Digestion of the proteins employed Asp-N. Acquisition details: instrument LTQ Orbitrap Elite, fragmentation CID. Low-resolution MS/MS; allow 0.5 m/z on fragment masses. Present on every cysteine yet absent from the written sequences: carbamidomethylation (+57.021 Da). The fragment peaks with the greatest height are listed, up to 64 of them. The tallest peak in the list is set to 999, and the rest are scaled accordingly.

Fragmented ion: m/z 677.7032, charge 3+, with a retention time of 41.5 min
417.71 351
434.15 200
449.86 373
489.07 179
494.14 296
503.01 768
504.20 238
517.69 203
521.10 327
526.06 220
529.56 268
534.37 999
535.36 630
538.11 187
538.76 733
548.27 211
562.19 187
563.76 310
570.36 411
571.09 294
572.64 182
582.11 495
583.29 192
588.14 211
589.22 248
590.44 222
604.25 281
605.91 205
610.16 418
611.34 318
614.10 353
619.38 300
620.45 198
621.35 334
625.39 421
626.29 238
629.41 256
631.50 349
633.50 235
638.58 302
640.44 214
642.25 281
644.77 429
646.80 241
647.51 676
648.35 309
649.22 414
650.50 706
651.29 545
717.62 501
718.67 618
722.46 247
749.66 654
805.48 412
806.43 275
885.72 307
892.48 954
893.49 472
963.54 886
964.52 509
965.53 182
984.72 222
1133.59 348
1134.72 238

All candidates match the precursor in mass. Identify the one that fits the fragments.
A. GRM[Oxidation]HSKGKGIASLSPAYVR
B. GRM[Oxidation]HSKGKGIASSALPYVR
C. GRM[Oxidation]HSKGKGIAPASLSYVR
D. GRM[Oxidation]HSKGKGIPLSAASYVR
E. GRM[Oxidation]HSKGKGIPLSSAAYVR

B, namely GRM[Oxidation]HSKGKGIASSALPYVR.

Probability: 0.98
Assigned peaks:
- 534.37: y4
- 892.48: y8
- 963.54: y9
- 538.76: y10²⁺
- 647.51: y5
- 749.66: b15²⁺
- 964.52: y9 13C
- 893.49: y8 13C
- 805.48: y7
- 570.36: b11²⁺
- 449.86: b8²⁺
- 614.10: b12²⁺
- 631.50: y12²⁺
- 1133.59: y11
- 648.35: y5 13C
- 806.43: y7 13C
- 629.41: y5-H2O
- 1134.72: y11 13C
- 526.06: b10-H2O²⁺